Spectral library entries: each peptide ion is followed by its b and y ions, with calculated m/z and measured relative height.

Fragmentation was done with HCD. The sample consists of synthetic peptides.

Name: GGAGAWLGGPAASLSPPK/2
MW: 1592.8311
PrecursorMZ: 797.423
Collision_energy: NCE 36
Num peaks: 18
147.113 6 y1
186.087 5 b3
243.109 12 b4
244.166 24 y2
314.146 19 b5
341.218 100 y3
428.250 24 y4
500.225 11 b6
541.334 4 y5
613.309 6 b7
628.366 7 y6
670.331 1 b8
699.404 4 y7
867.493 7 y9
924.515 9 y10
981.536 33 y11
1094.620 14 y12
1280.700 4 y13

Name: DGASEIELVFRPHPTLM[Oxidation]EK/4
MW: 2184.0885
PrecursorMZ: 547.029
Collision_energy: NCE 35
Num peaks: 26
147.113 27 y1
173.056 100 b2
244.093 29 b3
276.155 4 y2
331.125 5 b4
367.691 29 y6^2
423.191 5 y3
457.580 2 y11^3
484.747 2 y8^2
495.275 7 y12^3
536.275 6 y4
538.289 17 y13^3
562.798 5 y9^2
575.983 22 y14^3
618.998 7 y15^3
636.332 26 y10^2
648.008 18 y16^3
671.687 3 y17^3
685.866 30 y11^2
734.375 15 y6
742.408 38 y12^2
806.929 46 y13^2
863.471 18 y14^2
927.993 1 y15^2
968.487 2 y8
971.509 2 y16^2

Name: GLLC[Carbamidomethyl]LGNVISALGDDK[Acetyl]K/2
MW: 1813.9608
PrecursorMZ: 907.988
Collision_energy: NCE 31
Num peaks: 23
147.113 4 y1
171.113 14 b2
284.197 28 b3
317.218 41 y2
432.245 18 y3
444.228 27 b4
547.272 12 y4
557.312 8 b5
604.294 65 y5
614.333 3 b6
717.378 40 y6
728.376 2 b7
766.393 1 y14^2
788.415 32 y7
827.444 13 b8
875.447 100 y8
940.528 5 b9
988.531 99 y9
1087.599 28 y10
1201.642 21 y11
1258.664 97 y12
1371.748 36 y13
1531.778 19 y14

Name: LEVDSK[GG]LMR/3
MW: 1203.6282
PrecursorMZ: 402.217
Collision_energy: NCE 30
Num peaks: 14
175.119 47 y1
243.134 64 b2
306.159 60 y2
331.194 4 y4^2
342.202 5 b3
374.710 10 y5^2
419.243 100 y3
432.224 7 y6^2
457.229 4 b4
481.758 5 y7^2
544.261 2 b5
661.381 13 y4
748.413 39 y5
863.440 64 y6

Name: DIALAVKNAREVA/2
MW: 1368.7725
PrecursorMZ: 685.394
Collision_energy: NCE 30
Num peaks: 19
229.118 44 b2
300.155 100 b3
413.239 38 b4
479.277 19 y9^2
484.277 38 b5
526.814 6 b10^2
535.819 38 y10^2
545.304 6 y5
571.338 56 y11^2
583.345 6 b6
591.336 12 b11^2
627.880 19 y12^2
640.870 19 b12^2
659.347 44 y6
787.442 56 y7
886.510 56 y8
957.548 75 y9
1070.632 25 y10
1141.669 19 y11

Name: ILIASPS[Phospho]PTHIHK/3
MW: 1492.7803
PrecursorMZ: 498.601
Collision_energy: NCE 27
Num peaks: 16
147.113 31 y1
227.175 100 b2
284.172 14 y2
340.259 10 b3
366.711 4 y6^2
397.256 6 y3
534.315 3 y4
542.253 42 y9^2
577.771 33 y10^2
634.313 82 y11^2
674.345 14 b12^2
690.855 24 y12^2
732.415 14 y6
996.466 14 y8
1083.498 5 y9
1154.535 3 y10

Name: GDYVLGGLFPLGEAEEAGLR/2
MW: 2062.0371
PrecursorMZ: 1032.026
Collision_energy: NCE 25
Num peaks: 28
175.119 2 y1
336.119 14 b3
345.224 4 y3
416.262 4 y4
435.187 18 b4
545.304 1 y5
548.271 11 b5
571.296 1 y11^2
605.293 6 b6
644.830 4 y12^2
662.314 8 b7
745.384 5 y7
758.394 6 y15^2
775.398 22 b8
814.936 9 y16^2
864.470 2 y17^2
874.427 2 y8
922.467 30 b9
931.448 10 y9
946.002 2 y18^2
1044.532 4 y10
1132.604 4 b11
1141.585 100 y11
1288.653 54 y12
1401.737 9 y13
1458.759 15 y14
1515.780 37 y15
1628.864 14 y16

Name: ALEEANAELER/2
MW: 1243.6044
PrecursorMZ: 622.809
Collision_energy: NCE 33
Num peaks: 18
175.119 23 y1
185.128 77 b2
304.162 11 y2
314.171 18 b3
401.706 1 y7^2
417.246 28 y3
443.214 8 b4
514.251 3 b5
546.288 31 y4
587.291 1 y10^2
617.325 41 y5
628.294 2 b6
699.331 1 b7
731.368 66 y6
802.405 88 y7
931.448 82 y8
1060.491 100 y9
1173.575 1 y10

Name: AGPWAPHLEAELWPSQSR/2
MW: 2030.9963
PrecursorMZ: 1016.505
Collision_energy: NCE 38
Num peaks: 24
175.119 22 y1
226.119 34 b3
262.151 11 y2
412.198 30 b4
477.242 29 y4
483.235 28 b5
574.294 100 y5
580.280 10 b11^2
717.347 8 b7
726.865 8 y12^2
760.374 45 y6
775.392 4 y13^2
830.431 3 b8
873.458 42 y7
959.473 4 b9
1002.500 23 y8
1073.537 46 y9
1159.553 7 b11
1202.580 55 y10
1272.637 3 b12
1315.664 51 y11
1452.723 13 y12
1549.776 58 y13
1620.813 2 y14

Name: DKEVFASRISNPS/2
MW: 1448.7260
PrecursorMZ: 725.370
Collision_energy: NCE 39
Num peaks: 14
106.050 5 y1
203.103 100 y2
244.129 48 b2
373.172 58 b3
472.240 11 b4
673.363 7 y6
690.346 5 b6
760.395 23 y7
831.432 42 y8
933.479 5 b8
978.500 87 y9
1077.569 42 y10
1206.611 29 y11
1247.638 12 b11

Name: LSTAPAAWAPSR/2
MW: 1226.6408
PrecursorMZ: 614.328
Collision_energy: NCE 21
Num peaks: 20
201.123 6 b2
302.171 6 b3
359.204 9 y3
373.208 25 b4
428.227 35 y8^2
430.241 14 y4
463.746 6 y9^2
514.270 7 y10^2
541.298 2 b6
557.786 3 y11^2
612.335 4 b7
616.320 13 y5
687.357 6 y6
758.394 4 y7
798.414 3 b8
855.447 100 y8
869.452 3 b9
926.484 7 y9
1027.532 8 y10
1114.564 2 y11

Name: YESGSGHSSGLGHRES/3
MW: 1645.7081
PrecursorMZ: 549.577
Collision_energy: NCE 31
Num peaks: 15
293.113 20 b2
391.194 3 y3
465.225 1 y9^2
528.253 3 y4
533.755 3 y10^2
562.266 5 y11^2
585.274 8 y5
605.782 6 y12^2
634.292 15 y13^2
677.808 100 y14^2
698.358 1 y6
742.330 20 y15^2
755.379 4 y7
842.411 6 y8
929.444 9 y9